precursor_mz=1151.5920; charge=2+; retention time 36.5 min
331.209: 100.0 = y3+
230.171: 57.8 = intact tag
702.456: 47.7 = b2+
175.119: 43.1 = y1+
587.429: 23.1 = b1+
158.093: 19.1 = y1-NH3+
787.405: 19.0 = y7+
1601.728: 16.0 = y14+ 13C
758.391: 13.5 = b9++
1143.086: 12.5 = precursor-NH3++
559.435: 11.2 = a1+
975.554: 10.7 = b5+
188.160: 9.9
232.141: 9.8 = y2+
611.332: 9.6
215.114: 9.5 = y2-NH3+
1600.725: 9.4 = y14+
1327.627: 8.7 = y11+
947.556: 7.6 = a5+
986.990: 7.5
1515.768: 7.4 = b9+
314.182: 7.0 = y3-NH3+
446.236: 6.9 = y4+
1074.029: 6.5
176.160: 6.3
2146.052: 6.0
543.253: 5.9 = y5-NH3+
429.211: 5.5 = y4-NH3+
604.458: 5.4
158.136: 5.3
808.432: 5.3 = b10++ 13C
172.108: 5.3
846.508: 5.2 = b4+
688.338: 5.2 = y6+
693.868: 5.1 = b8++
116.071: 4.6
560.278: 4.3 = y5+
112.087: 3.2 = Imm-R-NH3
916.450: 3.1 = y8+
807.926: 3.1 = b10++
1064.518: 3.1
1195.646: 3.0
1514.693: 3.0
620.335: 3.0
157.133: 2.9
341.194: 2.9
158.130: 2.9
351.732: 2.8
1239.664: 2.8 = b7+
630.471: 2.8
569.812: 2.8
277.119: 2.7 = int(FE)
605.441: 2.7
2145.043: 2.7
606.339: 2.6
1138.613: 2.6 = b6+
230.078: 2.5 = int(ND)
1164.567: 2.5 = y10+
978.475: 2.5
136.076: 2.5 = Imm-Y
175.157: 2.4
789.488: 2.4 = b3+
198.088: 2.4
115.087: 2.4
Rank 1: [TMT6plex]-K[TMT6plex]DSGEYTFEVQNDVGR
How sure: 0.99
Molecular formula: C94[13C]8H158N24[15N]2O34
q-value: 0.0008
Neutral mass: 2301.169 Da
Stretches of unproven order: none

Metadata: The biological material was derived from Mus musculus. The sample: strain: C57BL/6 background; material: tibialis anterior muscle; health: mixed: healthy and Duchenne muscular dystrophy models; multiplexed genotypes: wild type, mdx, mdx52 (3 mice each); fraction: IEF fraction 33. For digestion, trypsin was used. Mass spectrometer Q Exactive, fragmentation HCD.